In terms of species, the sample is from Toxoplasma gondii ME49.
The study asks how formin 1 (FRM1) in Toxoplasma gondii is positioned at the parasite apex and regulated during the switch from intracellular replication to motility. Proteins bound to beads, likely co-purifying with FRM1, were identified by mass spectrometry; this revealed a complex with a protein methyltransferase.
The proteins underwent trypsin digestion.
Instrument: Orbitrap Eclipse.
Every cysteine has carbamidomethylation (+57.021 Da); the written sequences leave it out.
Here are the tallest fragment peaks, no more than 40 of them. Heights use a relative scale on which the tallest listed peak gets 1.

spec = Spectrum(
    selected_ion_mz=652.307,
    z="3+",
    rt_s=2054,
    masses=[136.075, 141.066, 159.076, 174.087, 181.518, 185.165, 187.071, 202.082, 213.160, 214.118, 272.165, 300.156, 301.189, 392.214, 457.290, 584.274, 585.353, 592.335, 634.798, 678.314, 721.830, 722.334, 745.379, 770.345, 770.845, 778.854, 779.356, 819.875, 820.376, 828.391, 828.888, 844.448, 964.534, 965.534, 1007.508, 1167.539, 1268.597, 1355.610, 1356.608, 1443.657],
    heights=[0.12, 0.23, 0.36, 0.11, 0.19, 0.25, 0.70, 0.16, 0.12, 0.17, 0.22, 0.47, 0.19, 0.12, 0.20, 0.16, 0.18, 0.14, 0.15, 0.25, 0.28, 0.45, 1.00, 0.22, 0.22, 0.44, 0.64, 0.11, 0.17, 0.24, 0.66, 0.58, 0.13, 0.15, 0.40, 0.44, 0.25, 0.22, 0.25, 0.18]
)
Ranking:
1. GEIVNSSTCYVCQRPGK 0.99
PTMs: only the fixed ones | Intensity explained: 84% | Backbone bonds with an ion: 13 of 16 | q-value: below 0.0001 | Organism: Toxoplasma gondii | Residues the ladder does not order: G1-E2, P15-K17
Peaks accounted for: y3 = 301.189, y4 = 457.290, y5 = 585.353, y6 = 745.379, y7 = 844.448, y8 = 1007.508, y9 = 1167.539, y9^2 = 584.274, y10 = 1268.597, y10^2 = 634.798, y11 = 1355.610, y11^2 = 678.314, y12^2 = 721.830, y13^2 = 778.854, y14^2 = 828.391, b2 = 187.071, b3 = 300.156, y13-17^2 = 770.345, y14-17^2 = 819.875, a2 = 159.076, a3 = 272.165, internal NS-28 = 174.087, internal IV-28 = 185.165, internal NS = 202.082, internal IV = 213.160, internal VN = 214.118, Imm-Y = 136.075, y12^2 iso1 = 722.334, y13-17^2 iso1 = 770.845, y13^2 iso1 = 779.356, y14-17^2 iso1 = 820.376, y11 iso1 = 1356.608